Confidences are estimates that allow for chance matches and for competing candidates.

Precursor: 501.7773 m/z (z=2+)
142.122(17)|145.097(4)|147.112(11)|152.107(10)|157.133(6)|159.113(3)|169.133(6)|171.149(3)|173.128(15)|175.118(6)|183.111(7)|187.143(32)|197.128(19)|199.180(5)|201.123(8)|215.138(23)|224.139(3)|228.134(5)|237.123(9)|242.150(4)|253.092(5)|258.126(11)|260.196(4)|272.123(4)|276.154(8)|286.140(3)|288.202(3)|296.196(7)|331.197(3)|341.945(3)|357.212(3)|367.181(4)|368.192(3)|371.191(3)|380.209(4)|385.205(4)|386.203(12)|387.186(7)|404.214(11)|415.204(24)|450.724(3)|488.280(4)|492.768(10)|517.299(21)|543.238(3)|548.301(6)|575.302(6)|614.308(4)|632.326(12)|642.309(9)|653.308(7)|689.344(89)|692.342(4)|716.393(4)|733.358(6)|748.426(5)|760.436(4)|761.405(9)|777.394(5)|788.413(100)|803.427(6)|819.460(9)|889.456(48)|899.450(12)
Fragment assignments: 147.112 y1, 173.128 internal TV-CO, 183.111 internal TV-H2O, 187.143 a2, 197.128 b2-H2O, 201.123 internal TV, 215.138 b2, 242.150 internal IQ, 272.123 internal VGD, 276.154 y2, 286.140 internal GDI, 296.196 b3-H2O, 371.191 internal IQE, 385.205 internal VGDI, 386.203 y3-H2O, 387.186 y3-NH3, 404.214 y3, 492.768 p-H2O++, 517.299 y4, 614.308 y5-H2O, 632.326 y5, 689.344 y6, 788.413 y7, 889.456 y8
Proposed peptide: LTVGDIQEK (firm)
Chemical formula: C43H75N11O16; Theoretical neutral mass: 1001.5393 Da; Mass error: +0.7 ppm; Share of listed intensity explained: 66%; Observed mass: 1001.540 Da; Residues the ladder does not order: none

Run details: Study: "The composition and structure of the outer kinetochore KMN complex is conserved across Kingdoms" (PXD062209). The analysed material came from Arabidopsis thaliana. Recorded for this sample: material: cell suspension culture; extract: GSrhino affinity purification, on-bead digest. The enzyme used for digestion was trypsin. The mass spectrometer used for acquisition was Q Exactive.